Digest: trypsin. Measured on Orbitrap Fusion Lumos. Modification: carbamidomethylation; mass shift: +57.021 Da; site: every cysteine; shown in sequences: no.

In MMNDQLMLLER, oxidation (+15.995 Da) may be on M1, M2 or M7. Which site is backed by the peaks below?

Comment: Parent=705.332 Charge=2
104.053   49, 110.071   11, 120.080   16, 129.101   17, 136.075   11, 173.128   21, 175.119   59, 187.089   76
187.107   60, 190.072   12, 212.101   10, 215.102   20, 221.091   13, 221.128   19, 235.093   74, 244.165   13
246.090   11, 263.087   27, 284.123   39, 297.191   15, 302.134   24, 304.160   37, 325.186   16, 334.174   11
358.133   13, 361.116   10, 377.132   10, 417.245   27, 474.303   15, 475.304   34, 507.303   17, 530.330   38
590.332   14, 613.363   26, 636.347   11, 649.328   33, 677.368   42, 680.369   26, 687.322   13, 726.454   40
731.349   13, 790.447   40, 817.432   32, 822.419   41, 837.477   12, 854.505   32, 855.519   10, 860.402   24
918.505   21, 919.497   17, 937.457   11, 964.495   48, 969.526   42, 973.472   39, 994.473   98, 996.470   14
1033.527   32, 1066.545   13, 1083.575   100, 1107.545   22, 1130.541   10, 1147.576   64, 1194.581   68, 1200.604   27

Agreement with y(5)+ at 677.368, y(6)+ at 790.447 and y(9)+ at 1147.576 is found for M7 but not for M2. It is M7, and not M1, that fits y(5)+ at 677.368, y(6)+ at 790.447 and y(9)+ at 1147.576. site: M7 | peptide: MMNDQLM(ox)LLER.

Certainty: near certain
Interpreted peaks: 1083.58 y(9)-CH4SO+; 235.09 a(2)+; 1147.58 y(9)+; 175.12 y(1)+; 104.05 immonium M; 677.37 y(5)+; 726.45 y(6)-CH4SO+; 790.45 y(6)+; 530.33 y(4)+; 304.16 y(2)+; 854.51 y(7)-CH4SO+; 1033.53 y(8)+; 417.25 y(3)+; 263.09 b(2)+; 613.36 y(5)-CH4SO+; 918.51 y(7)+; 358.13 internal NDQ; 377.13 b(3)+; 361.12 internal MND; 1130.54 y(9)-NH3+